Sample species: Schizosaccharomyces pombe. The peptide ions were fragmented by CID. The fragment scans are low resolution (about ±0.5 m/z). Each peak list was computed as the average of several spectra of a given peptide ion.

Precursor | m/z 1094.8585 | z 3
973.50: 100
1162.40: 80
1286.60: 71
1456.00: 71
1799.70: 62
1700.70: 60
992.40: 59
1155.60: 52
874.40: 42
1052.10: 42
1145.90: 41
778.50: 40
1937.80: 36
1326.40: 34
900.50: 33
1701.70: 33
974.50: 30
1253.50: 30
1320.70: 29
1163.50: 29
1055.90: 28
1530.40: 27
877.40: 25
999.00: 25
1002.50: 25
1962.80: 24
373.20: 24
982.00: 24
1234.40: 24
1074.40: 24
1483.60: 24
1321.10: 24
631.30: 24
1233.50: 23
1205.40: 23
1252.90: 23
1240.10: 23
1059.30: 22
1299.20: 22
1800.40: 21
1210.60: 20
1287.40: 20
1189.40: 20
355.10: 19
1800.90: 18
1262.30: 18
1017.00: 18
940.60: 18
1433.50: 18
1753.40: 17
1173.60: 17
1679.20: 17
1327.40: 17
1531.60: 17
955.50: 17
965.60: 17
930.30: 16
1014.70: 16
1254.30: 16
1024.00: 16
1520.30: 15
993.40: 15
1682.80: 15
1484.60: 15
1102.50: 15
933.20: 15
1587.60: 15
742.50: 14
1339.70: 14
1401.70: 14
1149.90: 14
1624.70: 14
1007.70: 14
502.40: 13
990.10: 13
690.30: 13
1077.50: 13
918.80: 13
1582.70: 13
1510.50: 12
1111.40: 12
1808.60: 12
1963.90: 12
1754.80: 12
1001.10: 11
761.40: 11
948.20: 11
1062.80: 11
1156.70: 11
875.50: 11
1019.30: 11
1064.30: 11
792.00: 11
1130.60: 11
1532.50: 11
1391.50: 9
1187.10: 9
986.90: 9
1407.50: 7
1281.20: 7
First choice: GAVM(ox)DEAALVEALDEGIVYSAGLDVFEEEPK (prob. 0.99)
Modified residues: oxidation on M4; Chemical formula: C144H224N32O53S; Theoretical neutral mass: 3281.5537 Da; Backbone bonds with an ion: 20 of 30; Protein: Putative 2-hydroxyacid dehydrogenase UNK4.10 (SPAC2E11.10, O14075); Taxon: Schizosaccharomyces pombe
Fragment assignments: 373.20 is y3, 502.40 is y4, 631.30 is y5, 778.50 is y6, 877.40 is y7, 992.40 is y8, 1162.40 is y10, 1233.50 is y11, 1320.70 is y12, 1483.60 is y13, 742.50 is y13++, 1582.70 is y14, 792.00 is y14++, 999.00 is y18++, 1055.90 is y19++, 1155.60 is y21++, 1205.40 is y22++, 690.30 is b7, 874.40 is b9, 973.50 is b10, 1102.50 is b11, 1173.60 is b12, 1286.60 is b13, 1401.70 is b14, 1587.60 is b16, 1700.70 is b17, 1799.70 is b18, 900.50 is b18++, 1962.80 is b19, 982.00 is b19++, 1145.90 is b23++, 1326.40 is b26++, 1391.50 is b27++, 1456.00 is b28++, 1520.30 is b29++, 355.10 is y3-H2O, 955.50 is b10-H2O, 1682.80 is b17-H2O, 1052.10 is b21-H2O++, 761.40 is b8 or y6-NH3, 875.50 is b9 isotope, 974.50 is b10 isotope, 993.40 is y8 isotope, 1163.50 is y10 isotope, 1287.40 is b13 isotope, 1484.60 is y13 isotope, 1701.70 is b17 isotope, 1963.90 is b19 isotope